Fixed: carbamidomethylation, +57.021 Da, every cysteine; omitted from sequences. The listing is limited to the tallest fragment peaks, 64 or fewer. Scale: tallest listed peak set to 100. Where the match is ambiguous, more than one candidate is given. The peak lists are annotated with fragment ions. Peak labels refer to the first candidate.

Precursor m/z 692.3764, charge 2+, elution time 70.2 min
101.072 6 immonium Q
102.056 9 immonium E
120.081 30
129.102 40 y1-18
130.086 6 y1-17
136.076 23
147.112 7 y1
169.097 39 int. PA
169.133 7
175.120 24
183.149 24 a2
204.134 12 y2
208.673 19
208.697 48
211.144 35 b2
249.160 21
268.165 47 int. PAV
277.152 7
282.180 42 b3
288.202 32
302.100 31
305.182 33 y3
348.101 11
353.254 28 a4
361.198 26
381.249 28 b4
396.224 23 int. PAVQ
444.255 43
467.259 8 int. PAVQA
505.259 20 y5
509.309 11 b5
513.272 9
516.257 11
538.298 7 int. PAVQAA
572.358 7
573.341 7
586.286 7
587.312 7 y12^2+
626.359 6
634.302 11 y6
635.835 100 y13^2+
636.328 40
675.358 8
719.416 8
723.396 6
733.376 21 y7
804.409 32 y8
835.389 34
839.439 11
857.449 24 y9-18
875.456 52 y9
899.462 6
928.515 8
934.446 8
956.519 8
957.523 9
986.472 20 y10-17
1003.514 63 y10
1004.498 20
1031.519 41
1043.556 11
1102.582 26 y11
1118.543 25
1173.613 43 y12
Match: IPAVQAAVEAETGK (secure)
PTMs: none
Chemical formula: C60H102N16O21
Precursor error: -1.7 ppm
Bonds covered: 12 of 13
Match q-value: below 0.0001
Protein: Chaperone protein DnaK (dnaK, A0A3Q8CM07)
Position in protein: 317-330
Protein's organism: Liquorilactobacillus hordei
Observed mass: 1382.738 Da

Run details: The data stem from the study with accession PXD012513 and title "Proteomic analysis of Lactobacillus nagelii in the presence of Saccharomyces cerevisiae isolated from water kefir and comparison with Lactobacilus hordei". The sample: organism: Liquorilactobacillus hordei; strain: TMW 1.1822; material: whole culture cells; treatment: none (single culture); time: 10 hour; medium: water kefir medium. Enzymatic digestion was performed using trypsin. Data were collected with HCD fragmentation on Q Exactive HF.